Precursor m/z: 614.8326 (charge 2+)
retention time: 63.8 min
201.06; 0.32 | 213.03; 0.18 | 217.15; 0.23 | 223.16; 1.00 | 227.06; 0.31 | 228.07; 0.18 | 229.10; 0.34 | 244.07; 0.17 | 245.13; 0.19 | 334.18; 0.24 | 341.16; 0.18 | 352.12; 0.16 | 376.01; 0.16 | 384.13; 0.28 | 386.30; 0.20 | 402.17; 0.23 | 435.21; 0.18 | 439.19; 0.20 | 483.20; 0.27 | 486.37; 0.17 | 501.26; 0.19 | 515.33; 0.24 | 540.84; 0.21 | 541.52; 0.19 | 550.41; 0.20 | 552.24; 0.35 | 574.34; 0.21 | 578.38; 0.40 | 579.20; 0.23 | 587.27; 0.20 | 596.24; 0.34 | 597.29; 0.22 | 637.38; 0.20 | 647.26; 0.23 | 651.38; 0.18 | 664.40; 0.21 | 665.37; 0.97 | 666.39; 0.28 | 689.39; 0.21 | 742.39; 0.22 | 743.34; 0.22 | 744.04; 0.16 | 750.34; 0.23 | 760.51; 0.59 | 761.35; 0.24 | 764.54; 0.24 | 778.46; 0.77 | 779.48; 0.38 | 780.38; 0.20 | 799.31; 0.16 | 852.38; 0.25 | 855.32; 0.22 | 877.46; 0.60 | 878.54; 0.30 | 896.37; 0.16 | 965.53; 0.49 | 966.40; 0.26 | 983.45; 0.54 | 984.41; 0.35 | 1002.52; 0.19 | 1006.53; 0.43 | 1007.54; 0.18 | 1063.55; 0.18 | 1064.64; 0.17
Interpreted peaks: {"223.16": "y2", "352.12": "y3", "651.38": "y6", "1002.52": "y9", "227.06": "b2", "578.38": "b5", "665.37": "b6", "778.46": "b7", "877.46": "b8", "1006.53": "b9", "1063.55": "b10", "334.18": "y3-H2O", "647.26": "b6-H2O", "637.38": "a6", "666.39": "b6 M+1", "779.48": "b7 M+1", "878.54": "b8 M+1", "1007.54": "b9 M+1"}
Hits: {"ILVDHSIVEGF": 0.99}
Modified residues: none; Monoisotopic mass: 1227.6499 Da; Bonds covered: 7 of 10; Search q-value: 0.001; Neutral mass: 1227.651 Da; Cleavage: one end was not made by the enzyme; Residues the ladder does not order: V3-H5

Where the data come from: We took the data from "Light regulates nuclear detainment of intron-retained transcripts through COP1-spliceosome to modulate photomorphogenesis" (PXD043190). Derived from Arabidopsis thaliana. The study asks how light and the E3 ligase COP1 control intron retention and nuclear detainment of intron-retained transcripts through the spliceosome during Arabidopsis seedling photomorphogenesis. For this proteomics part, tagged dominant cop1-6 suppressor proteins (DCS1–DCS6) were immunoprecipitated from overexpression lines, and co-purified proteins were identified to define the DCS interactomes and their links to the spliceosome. Experimental condition: genotype: DCS5 overexpression (YFP tag); treatment: immunoprecipitation bait DCS5 (YFP tag). Digestion: trypsin. MS/MS on Orbitrap Fusion, fragmentation by HCD. Expect fragment mass errors of up to 0.5 m/z.